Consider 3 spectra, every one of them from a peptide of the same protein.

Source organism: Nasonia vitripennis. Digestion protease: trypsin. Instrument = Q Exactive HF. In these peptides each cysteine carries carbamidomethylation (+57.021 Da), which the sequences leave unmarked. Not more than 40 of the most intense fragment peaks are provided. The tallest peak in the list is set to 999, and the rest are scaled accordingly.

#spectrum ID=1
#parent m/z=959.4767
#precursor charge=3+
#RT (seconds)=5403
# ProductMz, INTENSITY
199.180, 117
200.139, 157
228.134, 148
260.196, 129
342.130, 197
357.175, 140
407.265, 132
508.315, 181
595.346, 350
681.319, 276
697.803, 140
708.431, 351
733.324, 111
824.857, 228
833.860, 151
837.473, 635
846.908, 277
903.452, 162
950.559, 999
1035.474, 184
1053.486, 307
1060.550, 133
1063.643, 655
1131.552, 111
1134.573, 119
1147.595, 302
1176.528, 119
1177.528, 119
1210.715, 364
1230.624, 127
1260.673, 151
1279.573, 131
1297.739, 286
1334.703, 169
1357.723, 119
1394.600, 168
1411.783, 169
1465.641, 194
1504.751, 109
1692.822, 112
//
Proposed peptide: LDDTVHPTSSPEDANSFLLELSTFLK (very strong, 99%)
Peak annotations: 260.196 -> y2 | 407.265 -> y3 | 508.315 -> y4 | 595.346 -> y5 | 708.431 -> y6 | 837.473 -> y7 | 950.559 -> y8 | 1063.643 -> y9 | 1210.715 -> y10 | 1297.739 -> y11 | 1411.783 -> y12 | 681.319 -> b6 | 1053.486 -> b10 | 1279.573 -> b12 | 1394.600 -> b13 | 697.803 -> b13^2 | 1465.641 -> b14 | 733.324 -> b14^2 | 833.860 -> b16^2 | 1035.474 -> b10-18 | 824.857 -> b16-18^2 | 342.130 -> int. PED

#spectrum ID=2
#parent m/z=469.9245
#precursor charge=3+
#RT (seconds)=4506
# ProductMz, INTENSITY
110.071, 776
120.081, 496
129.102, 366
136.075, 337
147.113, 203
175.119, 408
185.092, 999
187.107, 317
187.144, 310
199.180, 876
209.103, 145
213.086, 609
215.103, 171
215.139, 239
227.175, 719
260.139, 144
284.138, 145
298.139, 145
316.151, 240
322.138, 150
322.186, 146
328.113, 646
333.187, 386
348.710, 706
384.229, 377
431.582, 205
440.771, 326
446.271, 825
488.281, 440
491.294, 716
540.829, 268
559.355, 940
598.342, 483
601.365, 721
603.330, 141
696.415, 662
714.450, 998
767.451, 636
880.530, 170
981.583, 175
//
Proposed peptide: DPDVTLAHLLSAR (very strong, 99%)
Peak annotations: 175.119 -> y1 | 333.187 -> y3 | 446.271 -> y4 | 559.355 -> y5 | 696.415 -> y6 | 348.710 -> y6^2 | 767.451 -> y7 | 384.229 -> y7^2 | 880.530 -> y8 | 440.771 -> y8^2 | 981.583 -> y9 | 491.294 -> y9^2 | 540.829 -> y10^2 | 598.342 -> y11^2 | 431.582 -> y12^3 | 213.086 -> b2 | 328.113 -> b3 | 185.092 -> a2 | 187.107 -> int. DV-28 | 187.144 -> int. TL-28 | 199.180 -> int. LL-28 | 209.103 -> int. AH | 215.103 -> int. DV | 215.139 -> int. TL | 227.175 -> int. LL | 298.139 -> int. DVT-18 | 316.151 -> int. DVT | 322.186 -> int. LAH | 110.071 -> H immonium

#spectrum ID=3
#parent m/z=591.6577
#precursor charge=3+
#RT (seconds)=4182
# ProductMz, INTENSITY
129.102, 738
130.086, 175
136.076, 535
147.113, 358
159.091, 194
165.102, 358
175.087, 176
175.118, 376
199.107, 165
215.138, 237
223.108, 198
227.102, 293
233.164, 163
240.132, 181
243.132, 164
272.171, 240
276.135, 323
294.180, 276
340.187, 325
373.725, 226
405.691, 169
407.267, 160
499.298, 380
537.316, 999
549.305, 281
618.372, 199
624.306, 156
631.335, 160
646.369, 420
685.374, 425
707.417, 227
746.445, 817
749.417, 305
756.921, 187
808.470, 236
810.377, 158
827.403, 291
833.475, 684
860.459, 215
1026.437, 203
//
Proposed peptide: FQKPPDNISPELLFK (very strong, 99%)
Peak annotations: 147.113 -> y1 | 294.180 -> y2 | 407.267 -> y3 | 746.445 -> y6 | 373.725 -> y6^2 | 833.475 -> y7 | 685.374 -> y12^2 | 749.417 -> y13^2 | 276.135 -> b2 | 827.403 -> b7 | 129.102 -> y1-18 | 130.086 -> y1-17 | 810.377 -> b7-17 | 405.691 -> b7-17^2 | 340.187 -> int. PEL

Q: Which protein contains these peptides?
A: Protein FAM98A (100124114, A0A7M7TE83).

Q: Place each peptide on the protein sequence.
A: LDDTVHPTSSPEDANSFLLELSTFLK (54-79), FQKPPDNISPELLFK (153-167), DPDVTLAHLLSAR (258-270).

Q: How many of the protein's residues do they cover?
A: They account for 54 of the protein's 531 residues (10%).